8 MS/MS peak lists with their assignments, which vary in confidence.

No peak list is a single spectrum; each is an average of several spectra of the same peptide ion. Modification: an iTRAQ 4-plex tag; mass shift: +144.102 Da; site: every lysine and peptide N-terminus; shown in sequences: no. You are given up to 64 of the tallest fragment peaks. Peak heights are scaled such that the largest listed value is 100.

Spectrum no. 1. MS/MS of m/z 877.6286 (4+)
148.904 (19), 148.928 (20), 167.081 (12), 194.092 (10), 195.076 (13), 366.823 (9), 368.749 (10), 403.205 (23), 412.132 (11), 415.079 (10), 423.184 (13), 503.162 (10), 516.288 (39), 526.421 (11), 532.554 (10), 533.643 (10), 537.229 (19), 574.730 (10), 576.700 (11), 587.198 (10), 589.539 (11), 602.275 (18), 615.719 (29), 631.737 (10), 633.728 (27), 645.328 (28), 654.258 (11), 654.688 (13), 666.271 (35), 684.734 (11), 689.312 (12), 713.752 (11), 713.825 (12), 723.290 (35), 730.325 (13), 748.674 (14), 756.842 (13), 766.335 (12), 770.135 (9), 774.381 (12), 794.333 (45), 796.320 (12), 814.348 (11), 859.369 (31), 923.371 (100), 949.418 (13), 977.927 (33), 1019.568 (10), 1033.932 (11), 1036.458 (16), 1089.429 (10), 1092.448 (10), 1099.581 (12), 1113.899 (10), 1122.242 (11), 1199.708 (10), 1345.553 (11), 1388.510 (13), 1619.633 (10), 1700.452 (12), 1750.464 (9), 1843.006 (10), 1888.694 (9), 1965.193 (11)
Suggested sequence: MM(ox)NEGAEIQM(ox)NQGGNVDSHEQEQEEINNR
Confidence: 0.60
Could also be: M(ox)MNEGAEIQM(ox)NQGGNVDSHEQEQEEINNR (confidence 0.40)
The peaks do not settle the modification site.
Fragment annotation (first sequence):
y(3) 403.205
y(4) 516.288
y(5) 645.328
y(6) 774.381
y(12)++ 756.842
y(13)++ 814.348
y(16)++ 949.418
y(17)++ 977.927
b(2) 423.184
b(3) 537.229
b(4) 666.271
b(5) 723.290
b(6) 794.333
b(7) 923.371
b(8) 1036.458
b(4)-CH4SO 602.275
b(6)-CH4SO 730.325
b(7)-CH4SO 859.369
a(6) 766.335

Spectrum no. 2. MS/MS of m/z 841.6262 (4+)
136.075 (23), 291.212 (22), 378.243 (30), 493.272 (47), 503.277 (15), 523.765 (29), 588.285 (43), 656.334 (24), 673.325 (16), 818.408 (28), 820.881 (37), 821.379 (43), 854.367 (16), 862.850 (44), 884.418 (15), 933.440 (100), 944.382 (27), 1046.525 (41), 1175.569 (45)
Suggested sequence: NLMDSLDLESTNYGSNSSSSM(ox)SNNYNSK
Confidence: 0.90
Bonds covered: 7 of 27
Fragment annotation:
y(1) 291.212
y(2) 378.243
b(3) 503.277
b(6) 818.408
b(7) 933.440
b(8) 1046.525
b(9) 1175.569
imm(Y) 136.075

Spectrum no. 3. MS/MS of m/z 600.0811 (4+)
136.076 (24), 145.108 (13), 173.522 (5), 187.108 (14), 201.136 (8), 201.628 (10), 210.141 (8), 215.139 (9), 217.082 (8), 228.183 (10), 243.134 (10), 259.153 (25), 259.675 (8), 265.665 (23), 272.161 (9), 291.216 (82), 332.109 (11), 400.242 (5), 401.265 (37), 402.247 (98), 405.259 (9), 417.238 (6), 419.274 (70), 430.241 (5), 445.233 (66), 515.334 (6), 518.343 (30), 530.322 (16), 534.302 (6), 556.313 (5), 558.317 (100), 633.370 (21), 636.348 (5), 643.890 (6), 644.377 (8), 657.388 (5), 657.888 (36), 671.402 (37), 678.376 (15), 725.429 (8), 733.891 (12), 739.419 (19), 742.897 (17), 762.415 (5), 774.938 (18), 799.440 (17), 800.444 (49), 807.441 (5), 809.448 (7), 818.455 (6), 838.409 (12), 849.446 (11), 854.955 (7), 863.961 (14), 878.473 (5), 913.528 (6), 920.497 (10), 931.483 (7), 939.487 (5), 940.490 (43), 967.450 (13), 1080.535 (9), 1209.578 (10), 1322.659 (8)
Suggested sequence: NWIIEIEKYASEDVQK
Confidence: 0.99
Bonds covered: 15 of 15
Fragment annotation:
y(1) 291.216
y(2) 419.274
y(2)++ 210.141
y(3) 518.343
y(3)++ 259.675
y(4) 633.370
y(5) 762.415
y(6) 849.446
y(9)++ 678.376
y(10)++ 742.897
y(11)++ 799.440
y(12)++ 863.961
b(1) 259.153
b(2) 445.233
b(3) 558.317
b(4) 671.402
b(5) 800.444
b(6) 913.528
b(8)++ 657.888
b(9)++ 739.419
b(10)++ 774.938
b(11)++ 818.455
b(13)++ 940.490
y(2)-H2O 401.265
y(2)-NH3 402.247
y(2)-NH3++ 201.628
y(10)-H2O++ 733.891
y(12)-H2O++ 854.955
b(11)-H2O++ 809.448
b(13)-H2O++ 931.483
a(2) 417.238
a(3) 530.322
internal-IE-CO 215.139
internal-SE 217.082
internal-IE 243.134
internal-SED 332.109
internal-IEK 515.334
internal-EKYA 636.348
internal-EIEK 644.377
imm(Y) 136.076
tag ion 145.108

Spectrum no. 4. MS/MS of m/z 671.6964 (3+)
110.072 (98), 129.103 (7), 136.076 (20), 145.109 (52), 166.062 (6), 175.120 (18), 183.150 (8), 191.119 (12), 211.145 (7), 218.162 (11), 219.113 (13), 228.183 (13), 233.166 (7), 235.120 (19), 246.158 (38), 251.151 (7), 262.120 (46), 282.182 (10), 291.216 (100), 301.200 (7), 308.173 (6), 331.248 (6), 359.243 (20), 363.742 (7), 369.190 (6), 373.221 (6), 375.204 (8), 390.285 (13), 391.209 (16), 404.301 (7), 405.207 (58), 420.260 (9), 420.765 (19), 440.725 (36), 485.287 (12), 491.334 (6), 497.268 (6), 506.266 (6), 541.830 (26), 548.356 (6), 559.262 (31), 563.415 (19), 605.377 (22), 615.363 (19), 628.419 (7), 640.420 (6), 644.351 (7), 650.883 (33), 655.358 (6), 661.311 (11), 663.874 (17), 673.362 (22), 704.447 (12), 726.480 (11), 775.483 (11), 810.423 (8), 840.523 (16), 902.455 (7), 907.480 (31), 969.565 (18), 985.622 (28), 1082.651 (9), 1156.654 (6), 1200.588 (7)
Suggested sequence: NDANIHALLPHSLSPNR
Confidence: 0.99
Bonds covered: 8 of 16
Fragment annotation:
y(1) 175.120
y(6) 673.362
y(7) 810.423
y(8) 907.480
b(4) 559.262
b(6)++ 405.207
b(7)++ 440.725
b(8)++ 497.268
y(3)-NH3 369.190
y(6)-H2O 655.358
imm(H) 110.072
tag ion 145.109

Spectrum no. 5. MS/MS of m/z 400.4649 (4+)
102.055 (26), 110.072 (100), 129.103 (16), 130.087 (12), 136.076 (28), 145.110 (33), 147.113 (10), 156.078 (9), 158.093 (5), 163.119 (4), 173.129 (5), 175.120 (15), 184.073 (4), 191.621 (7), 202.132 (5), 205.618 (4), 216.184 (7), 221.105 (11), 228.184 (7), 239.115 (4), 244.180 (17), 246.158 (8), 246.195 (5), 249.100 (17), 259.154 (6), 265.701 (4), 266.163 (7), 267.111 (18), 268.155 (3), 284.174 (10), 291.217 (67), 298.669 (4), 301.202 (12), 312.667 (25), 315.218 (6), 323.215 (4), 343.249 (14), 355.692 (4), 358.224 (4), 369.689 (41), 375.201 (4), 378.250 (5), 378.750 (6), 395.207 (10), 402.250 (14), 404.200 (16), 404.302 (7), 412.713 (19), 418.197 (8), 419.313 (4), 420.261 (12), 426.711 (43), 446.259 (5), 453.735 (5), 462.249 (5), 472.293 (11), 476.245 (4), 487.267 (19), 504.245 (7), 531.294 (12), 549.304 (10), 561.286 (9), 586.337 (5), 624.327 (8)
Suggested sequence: NVEHNNVVEEK
Confidence: 0.99
Bonds covered: 10 of 10
Fragment annotation:
y(1) 291.217
y(2) 420.261
y(3) 549.304
b(1) 259.154
b(2) 358.224
b(3) 487.267
b(4) 624.327
b(4)++ 312.667
b(5)++ 369.689
b(6)++ 426.711
b(7)++ 476.245
y(2)-H2O 402.250
y(3)-H2O 531.294
b(6)-NH3++ 418.197
internal-EH-CO 239.115
internal-EH-H2O 249.100
internal-EH 267.111
imm(E) 102.055
imm(H) 110.072
tag ion 145.110

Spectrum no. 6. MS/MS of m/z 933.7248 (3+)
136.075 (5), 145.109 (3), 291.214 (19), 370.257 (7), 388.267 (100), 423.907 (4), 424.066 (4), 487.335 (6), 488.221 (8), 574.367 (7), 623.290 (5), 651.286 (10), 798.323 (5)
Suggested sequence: NDNYM(ox)DDNM(ox)SIDDNDNYSVPK
Confidence: 0.90
Bonds covered: 7 of 20
Fragment annotation:
y(1) 291.214
y(2) 388.267
y(3) 487.335
y(4) 574.367
b(3) 488.221
b(4) 651.286
b(5) 798.323
y(2)-H2O 370.257
a(4) 623.290
imm(Y) 136.075
tag ion 145.109

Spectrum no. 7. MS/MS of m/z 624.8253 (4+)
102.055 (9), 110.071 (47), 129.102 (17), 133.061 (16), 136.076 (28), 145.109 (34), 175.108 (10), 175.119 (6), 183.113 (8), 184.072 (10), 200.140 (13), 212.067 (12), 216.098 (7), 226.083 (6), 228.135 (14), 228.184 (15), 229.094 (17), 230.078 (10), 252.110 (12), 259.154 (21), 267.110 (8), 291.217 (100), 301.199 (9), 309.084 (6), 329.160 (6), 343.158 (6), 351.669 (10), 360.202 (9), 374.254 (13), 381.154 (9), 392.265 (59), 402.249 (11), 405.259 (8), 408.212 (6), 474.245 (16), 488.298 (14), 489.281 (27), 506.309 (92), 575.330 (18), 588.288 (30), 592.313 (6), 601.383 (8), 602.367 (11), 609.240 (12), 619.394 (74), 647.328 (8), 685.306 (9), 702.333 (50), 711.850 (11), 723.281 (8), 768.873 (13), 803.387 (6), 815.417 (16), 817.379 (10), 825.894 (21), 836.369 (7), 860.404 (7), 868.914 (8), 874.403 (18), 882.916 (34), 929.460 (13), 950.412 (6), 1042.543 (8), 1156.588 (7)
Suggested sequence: NTNNNININHENNNILNTK
Confidence: 0.99
Bonds covered: 18 of 18
Fragment annotation:
y(1) 291.217
y(2) 392.265
y(3) 506.309
y(4) 619.394
b(1) 259.154
b(2) 360.202
b(3) 474.245
b(4) 588.288
b(5) 702.333
b(6) 815.417
b(7) 929.460
b(8) 1042.543
b(9) 1156.588
b(10)++ 647.328
b(11)++ 711.850
b(12)++ 768.873
b(13)++ 825.894
b(14)++ 882.916
y(2)-H2O 374.254
y(3)-H2O 488.298
y(3)-NH3 489.281
y(4)-H2O 601.383
y(4)-NH3 602.367
b(5)-NH3 685.306
b(13)-NH3++ 817.379
b(14)-NH3++ 874.403
internal-NI-CO 200.140
internal-TN 216.098
internal-NI 228.135
internal-NN 229.094
internal-NH 252.110
internal-HE 267.110
internal-NHE 381.154
imm(E) 102.055
imm(H) 110.071
tag ion 145.109

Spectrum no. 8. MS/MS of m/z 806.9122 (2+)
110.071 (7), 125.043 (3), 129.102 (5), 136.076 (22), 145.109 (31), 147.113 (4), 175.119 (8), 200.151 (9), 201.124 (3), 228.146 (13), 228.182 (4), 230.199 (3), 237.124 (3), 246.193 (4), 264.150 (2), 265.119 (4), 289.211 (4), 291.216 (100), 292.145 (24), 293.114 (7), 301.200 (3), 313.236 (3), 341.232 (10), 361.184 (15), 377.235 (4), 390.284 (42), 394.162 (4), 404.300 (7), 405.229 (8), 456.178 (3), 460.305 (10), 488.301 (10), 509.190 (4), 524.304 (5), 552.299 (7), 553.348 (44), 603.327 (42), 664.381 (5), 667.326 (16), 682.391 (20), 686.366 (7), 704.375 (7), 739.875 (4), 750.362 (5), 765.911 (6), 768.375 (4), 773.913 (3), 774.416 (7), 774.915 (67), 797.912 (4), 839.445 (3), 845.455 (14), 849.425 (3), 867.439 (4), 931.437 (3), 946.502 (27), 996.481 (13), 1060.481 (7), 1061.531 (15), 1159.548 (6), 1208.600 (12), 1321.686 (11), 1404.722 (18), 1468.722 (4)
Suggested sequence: M(ox)LFDTYEYVK
Confidence: 0.99
Bonds covered: 9 of 9
Fragment annotation:
y(1) 291.216
y(2) 390.284
y(3) 553.348
y(4) 682.391
y(5) 845.455
y(6) 946.502
y(7) 1061.531
y(8) 1208.600
y(9) 1321.686
b(1) 292.145
b(2) 405.229
b(3) 552.299
b(4) 667.326
b(5) 768.375
b(6) 931.437
b(7) 1060.481
y(4)-H2O 664.381
b(2)-CH4SO 341.232
b(3)-CH4SO 488.301
b(4)-CH4SO 603.327
b(5)-CH4SO 704.375
b(5)-H2O 750.362
b(6)-CH4SO 867.439
b(7)-CH4SO 996.481
b(8)-CH4SO 1159.548
a(1) 264.150
a(2) 377.235
a(3) 524.304
p-CH4SO++ 774.915
p-H2O++ 797.912
internal-TY-CO 237.124
internal-TY 265.119
internal-YE 293.114
internal-TYE 394.162
internal-YEY 456.178
internal-DTYE 509.190
imm(Y) 136.076
tag ion 145.109

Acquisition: Sample: Plasmodium falciparum. The data were collected using HCD fragmentation.